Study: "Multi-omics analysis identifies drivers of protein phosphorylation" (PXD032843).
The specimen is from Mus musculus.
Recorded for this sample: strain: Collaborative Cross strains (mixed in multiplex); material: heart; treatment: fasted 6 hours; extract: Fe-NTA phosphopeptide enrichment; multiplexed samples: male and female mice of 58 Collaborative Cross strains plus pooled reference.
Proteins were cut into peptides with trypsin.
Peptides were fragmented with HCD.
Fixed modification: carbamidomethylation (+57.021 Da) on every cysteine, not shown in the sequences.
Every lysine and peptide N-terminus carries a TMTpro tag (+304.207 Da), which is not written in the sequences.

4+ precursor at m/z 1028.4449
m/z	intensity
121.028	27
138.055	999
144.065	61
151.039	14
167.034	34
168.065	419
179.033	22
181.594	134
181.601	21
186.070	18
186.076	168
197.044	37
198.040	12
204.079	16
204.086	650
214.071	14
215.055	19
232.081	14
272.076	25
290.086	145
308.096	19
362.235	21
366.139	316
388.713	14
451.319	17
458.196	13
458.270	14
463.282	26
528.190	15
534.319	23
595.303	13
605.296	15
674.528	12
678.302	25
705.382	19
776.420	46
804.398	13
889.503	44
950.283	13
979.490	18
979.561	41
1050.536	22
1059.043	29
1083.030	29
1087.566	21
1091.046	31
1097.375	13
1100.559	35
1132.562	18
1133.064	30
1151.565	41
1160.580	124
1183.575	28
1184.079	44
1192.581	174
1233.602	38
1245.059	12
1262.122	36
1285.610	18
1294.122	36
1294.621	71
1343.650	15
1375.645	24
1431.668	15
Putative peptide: GTAGNALM[Oxidation]DGASQLVGEN[Glycan:HexNAc4Hex5NeuGc1]R
Match confidence: 90%
Close rivals: nothing close
PTMs: oxidation on M8 and an N-glycan of composition HexNAc4Hex5NeuGc1 on N18; Molecular formula: C155[13C]7H269N31[15N]2O87S; Theoretical neutral mass: 4109.7536 Da; Error: -0.7 ppm; Intensity explained: 75%; Cleavages seen: 7 of 18; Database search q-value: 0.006; Protein: Fibrinogen beta chain (Fgb, Q8K0E8); Protein positions: 367-385; Organism: Mus musculus
Assignments:
121.028	27	?
138.055	999	HexNAc fragment
144.065	61	HexNAc fragment
151.039	14	?
167.034	34	?
168.065	419	HexNAc-2H2O
179.033	22	?
181.594	134	?
181.601	21	?
186.070	18	?
186.076	168	HexNAc-H2O
197.044	37	?
198.040	12	?
204.079	16	?
204.086	650	HexNAc
214.071	14	?
215.055	19	?
232.081	14	?
272.076	25	?
290.086	145	NeuGc-H2O
308.096	19	NeuGc
362.235	21	b1
366.139	316	HexHexNAc
388.713	14	?
451.319	17	?
458.196	13	y4-NH3
458.270	14	?
463.282	26	b2
528.190	15	Hex2HexNAc
534.319	23	b3
595.303	13	?
605.296	15	?
674.528	12	?
678.302	25	?
705.382	19	b5
776.420	46	b6
804.398	13	?
889.503	44	b7
950.283	13	?
979.490	18	?
979.561	41	?
1050.536	22	?
1059.043	29	?
1083.030	29	?
1087.566	21	b9-CH4SO
1091.046	31	Y0^2+
1097.375	13	?
1100.559	35	?
1132.562	18	?
1133.064	30	?
1151.565	41	b9
1160.580	124	?
1183.575	28	?
1184.079	44	?
1192.581	174	Y1^2+
1233.602	38	?
1245.059	12	?
1262.122	36	?
1285.610	18	?
1294.122	36	Y2^2+
1294.621	71	Y2^2+ isotope
1343.650	15	?
1375.645	24	?
1431.668	15	?